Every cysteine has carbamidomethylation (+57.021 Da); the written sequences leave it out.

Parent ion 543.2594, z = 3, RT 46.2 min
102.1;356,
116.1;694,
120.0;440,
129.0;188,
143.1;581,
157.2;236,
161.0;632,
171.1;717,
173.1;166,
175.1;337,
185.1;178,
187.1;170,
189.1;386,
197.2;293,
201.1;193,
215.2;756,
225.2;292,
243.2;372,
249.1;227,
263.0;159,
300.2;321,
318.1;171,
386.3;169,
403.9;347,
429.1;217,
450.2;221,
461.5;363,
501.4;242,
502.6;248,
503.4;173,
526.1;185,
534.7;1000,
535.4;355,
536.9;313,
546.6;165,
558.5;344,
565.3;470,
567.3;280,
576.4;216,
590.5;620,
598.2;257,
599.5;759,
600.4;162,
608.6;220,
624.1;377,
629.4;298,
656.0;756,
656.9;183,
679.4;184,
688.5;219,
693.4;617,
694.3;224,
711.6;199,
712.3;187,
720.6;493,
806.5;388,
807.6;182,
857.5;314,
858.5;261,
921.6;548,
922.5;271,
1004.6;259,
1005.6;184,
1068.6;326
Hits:
#1 STELEFDLQDM(ox)KR | 0.99
Modified residues: oxidation on M11 | Precursor mass error: +0.3 ppm | Explained intensity: 45% | Bond coverage: 10 of 12 | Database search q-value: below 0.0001 | Source protein: Uncharacterized protein (TGME49_244470, S8GFE9) | Position in protein: 1994-2006 | Organism: Toxoplasma gondii | Neutral mass: 1626.756 Da
Labelled peaks:
- Imm-F, 120.0
- y1-H2O+, 157.2
- b2-H2O+, 171.1
- y1+, 175.1
- b2+, 189.1
- b3-H2O+, 300.2
- b3+, 318.1
- y6++, 403.9
- y3+, 450.2
- y7++, 461.5
- y8++, 534.7
- y4+, 565.3
- y9++, 599.5
- y10++, 656.0
- y5+, 693.4
- y5+ 13C, 694.3
- y11-H2O++, 711.6
- y11++, 720.6
- y6+, 806.5
- y6+ 13C, 807.6
- y7+, 921.6
- y7+ 13C, 922.5
- y8+, 1068.6

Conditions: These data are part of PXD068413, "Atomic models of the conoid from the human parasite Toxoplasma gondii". Species of origin: Toxoplasma gondii. The digesting enzyme was trypsin. For these measurements the instrument was Orbitrap Eclipse. MS2 resolution: low (0.5 m/z tolerance).